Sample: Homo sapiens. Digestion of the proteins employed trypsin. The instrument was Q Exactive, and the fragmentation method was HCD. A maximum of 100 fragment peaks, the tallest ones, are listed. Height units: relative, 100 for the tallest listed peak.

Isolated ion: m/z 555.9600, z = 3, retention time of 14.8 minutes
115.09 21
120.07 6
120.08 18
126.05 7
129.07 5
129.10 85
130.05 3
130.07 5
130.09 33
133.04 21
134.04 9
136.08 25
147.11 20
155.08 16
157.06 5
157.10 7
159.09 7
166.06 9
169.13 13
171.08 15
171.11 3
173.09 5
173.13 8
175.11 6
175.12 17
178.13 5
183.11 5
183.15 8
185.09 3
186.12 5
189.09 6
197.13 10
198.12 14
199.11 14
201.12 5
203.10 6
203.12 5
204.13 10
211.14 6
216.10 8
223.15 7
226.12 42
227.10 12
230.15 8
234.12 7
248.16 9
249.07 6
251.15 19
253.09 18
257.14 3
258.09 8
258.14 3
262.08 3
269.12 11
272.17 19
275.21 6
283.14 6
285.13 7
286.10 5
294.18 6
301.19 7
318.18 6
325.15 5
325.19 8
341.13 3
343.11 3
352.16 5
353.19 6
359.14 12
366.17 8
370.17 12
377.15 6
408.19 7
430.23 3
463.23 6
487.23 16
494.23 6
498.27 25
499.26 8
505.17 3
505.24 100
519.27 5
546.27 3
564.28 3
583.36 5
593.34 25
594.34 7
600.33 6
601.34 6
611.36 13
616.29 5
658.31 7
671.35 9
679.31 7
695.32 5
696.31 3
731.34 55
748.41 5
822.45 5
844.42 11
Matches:
1. VPQPGNTKIPEPGCTK, confident, 99%
Chemical formula: C72H120N20O23S
Calculated mass: 1664.8556 Da
Precursor error: +1.5 ppm
Cleavages seen: 8 of 15
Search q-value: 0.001
Explained peaks: 147.11 y1, 248.16 y2, 408.19 y4, 505.24 y5, 731.34 y7, 366.17 y7^2, 844.42 y8, 671.35 y13^2, 197.13 b2, 325.19 b3, 822.45 b8, 129.10 y1-18, 130.09 y1-17, 230.15 y2-18, 487.23 y5-18, 169.13 a2, 258.09 int PGC, 262.08 int GCT, 269.12 int PGN, 283.14 int QPG, 359.14 int PGCT, 370.17 int PGNT, 494.23 int PQPGN, 498.27 int PGNTK